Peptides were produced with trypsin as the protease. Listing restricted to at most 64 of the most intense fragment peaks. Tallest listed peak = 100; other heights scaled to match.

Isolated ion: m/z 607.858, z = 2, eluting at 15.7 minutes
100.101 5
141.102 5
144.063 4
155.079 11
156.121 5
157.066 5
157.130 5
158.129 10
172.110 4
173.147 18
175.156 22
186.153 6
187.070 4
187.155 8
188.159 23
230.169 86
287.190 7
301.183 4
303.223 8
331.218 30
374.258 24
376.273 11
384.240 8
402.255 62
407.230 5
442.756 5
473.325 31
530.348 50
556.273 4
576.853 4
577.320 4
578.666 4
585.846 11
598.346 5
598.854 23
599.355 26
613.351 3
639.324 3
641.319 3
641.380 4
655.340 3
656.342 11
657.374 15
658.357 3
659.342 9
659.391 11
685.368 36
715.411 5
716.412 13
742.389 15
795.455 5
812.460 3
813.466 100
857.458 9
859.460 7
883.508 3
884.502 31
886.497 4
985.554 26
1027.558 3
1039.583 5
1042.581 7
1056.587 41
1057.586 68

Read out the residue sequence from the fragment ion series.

The precursor sits at m/z 607.858 with charge 2+, so the neutral mass is 1213.701 Da.

y ions, from the C-terminus, starting at water plus a proton (19.018):
y1 376.273: +357.255 = K(+229.16)
y2 473.325: +97.052 = P
y3 530.348: +57.023 = G
y4 659.391: +129.043 = E
y5 716.412: +57.021 = G
y6 813.466: +97.054 = P
y7 884.502: +71.036 = A
From the last y ion to the intact peptide (MH+): 330.21 = T with the terminal +229.16

The b series is read from the N-terminus and starts from a proton (1.007):
b1 331.218: +330.211 = T with the terminal +229.16
b2 402.255: +71.037 = A
b 685.368: +283.113 = possibly P + W
b 742.389: +57.021 = G
From the last b ion to the whole peptide (MH+ - H2O): 454.31 = possibly K(+229.16) + P

So the match is [TMT6plex]-TAPGEGPK[TMT6plex], and its mass works out to 1213.707 Da.

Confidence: confident, 99%
Annotation: int(GE) at 187.07, intact tag at 230.17, a1 at 303.22, b1 at 331.22, a2 at 374.26, y1 at 376.27, b2-H2O at 384.24, b2 at 402.26, y6^2+ at 407.23, y7^2+ at 442.76, y2 at 473.33, y3 at 530.35, precursor-H2O^2+ at 598.85, precursor-H2O^2+ 13C at 599.36, y4-H2O at 641.38, a5 at 657.37, y4 at 659.39, b5 at 685.37, y5 at 716.41, b6 at 742.39, y6-H2O at 795.46, y6 at 813.47, y7 at 884.50